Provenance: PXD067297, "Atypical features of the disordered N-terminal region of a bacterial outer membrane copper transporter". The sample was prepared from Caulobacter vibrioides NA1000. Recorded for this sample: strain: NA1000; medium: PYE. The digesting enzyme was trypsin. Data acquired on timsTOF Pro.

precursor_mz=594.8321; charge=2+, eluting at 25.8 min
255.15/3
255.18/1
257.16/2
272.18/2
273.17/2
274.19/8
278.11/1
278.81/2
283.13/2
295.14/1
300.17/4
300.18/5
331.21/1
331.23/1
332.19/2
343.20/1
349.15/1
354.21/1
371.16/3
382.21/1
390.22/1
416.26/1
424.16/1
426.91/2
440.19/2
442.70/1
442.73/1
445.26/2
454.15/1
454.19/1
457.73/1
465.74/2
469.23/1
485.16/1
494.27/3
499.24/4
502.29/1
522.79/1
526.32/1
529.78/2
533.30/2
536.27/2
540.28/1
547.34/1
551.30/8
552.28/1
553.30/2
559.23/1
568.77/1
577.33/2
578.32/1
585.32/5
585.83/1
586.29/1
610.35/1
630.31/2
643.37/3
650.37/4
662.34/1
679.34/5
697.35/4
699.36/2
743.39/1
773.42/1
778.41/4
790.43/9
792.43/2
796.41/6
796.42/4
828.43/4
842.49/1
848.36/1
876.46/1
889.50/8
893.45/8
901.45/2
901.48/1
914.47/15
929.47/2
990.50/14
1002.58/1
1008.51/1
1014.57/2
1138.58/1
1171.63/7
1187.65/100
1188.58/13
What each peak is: 533.30: y5 | 662.34: y6 +E | 790.43: y7 +K | 889.50: y8 +V | 445.26: y8^2 | 1002.58: y9 +L | 300.17: b2 +WL | 828.43: b7 | 929.47: b8 +T | 272.18: a2 | 901.48: a8 | 585.83: parent-H2O^2
Proposed sequence: WLVKEGDTIK [90%]
Chemical formula: C55H89N13O16 | Calculated monoisotopic mass: 1187.6550 Da | Explained intensity: 11% | Backbone bonds with an ion: 7 of 9 | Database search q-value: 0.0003 | From protein: Pyruvate dehydrogenase E1 component subunit beta (CCNA_01800, A0A0H3C950) | Protein positions: 21-30 | Protein's organism: Caulobacter vibrioides | Observed mass: 1187.650 Da | Order not fixed by the main ion series: G6-D7, I9-K10